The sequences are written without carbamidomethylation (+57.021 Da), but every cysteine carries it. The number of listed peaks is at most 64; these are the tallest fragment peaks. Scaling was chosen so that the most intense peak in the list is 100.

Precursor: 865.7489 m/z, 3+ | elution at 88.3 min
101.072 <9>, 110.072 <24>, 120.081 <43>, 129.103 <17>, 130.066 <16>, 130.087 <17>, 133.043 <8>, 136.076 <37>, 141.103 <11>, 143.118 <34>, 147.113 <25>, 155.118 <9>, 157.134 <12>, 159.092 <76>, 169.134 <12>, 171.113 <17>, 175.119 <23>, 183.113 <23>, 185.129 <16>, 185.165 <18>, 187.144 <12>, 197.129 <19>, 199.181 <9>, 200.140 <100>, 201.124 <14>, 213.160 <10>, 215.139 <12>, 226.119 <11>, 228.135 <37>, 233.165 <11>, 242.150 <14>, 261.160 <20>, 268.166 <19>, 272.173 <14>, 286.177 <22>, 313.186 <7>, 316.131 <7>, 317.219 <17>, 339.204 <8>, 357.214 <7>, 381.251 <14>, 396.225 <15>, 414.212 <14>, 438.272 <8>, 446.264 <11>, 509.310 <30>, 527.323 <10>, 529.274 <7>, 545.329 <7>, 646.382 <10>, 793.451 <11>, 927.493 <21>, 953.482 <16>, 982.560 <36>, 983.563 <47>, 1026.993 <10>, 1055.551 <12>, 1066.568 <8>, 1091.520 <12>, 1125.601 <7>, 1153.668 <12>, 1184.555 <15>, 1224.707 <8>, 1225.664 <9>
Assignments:
mz,ion
147.11,y_1
317.22,y_3
446.26,y_4
545.33,y_5
646.38,y_6
793.45,y_7
953.48,y_8
1066.57,y_9
1026.99,y_17++
1091.52,y_18++
1184.56,y_19++
228.14,b_2
414.21,b_3
129.10,y_1-H2O
130.09,y_1-NH3
527.32,y_5-H2O
200.14,a_2
120.08,F immonium
133.04,C(cam) immonium
159.09,W immonium
Best match: NLWEANDRNETWLCFTVEGIK
Confidence: high
Formula: C115H171N31O36S; Calculated mass: 2594.2224 Da; Mass error: +1.0 ppm; Share of listed intensity explained: 40%; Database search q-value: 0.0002; Source protein: DNA dC->dU-editing enzyme APOBEC-3C (APOBEC3C, Q9NRW3); Residues: 23-43; Order taken from the database: N1-L2, A5-W12, G19-I20

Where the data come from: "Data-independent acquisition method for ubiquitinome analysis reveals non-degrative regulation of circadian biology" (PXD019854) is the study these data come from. This sample is of Homo sapiens origin. Experimental condition: strain: U2OS; material: cells; treatment: MG132 (proteasome inhibitor); dose: 10 µM; time: 4 h; medium: DMEM with 10% fetal bovine serum; extract: diGly (K-ε-GG) antibody enrichment; fraction: pool P1. Peptides were generated by digestion with trypsin. These are HCD spectra acquired on Q Exactive.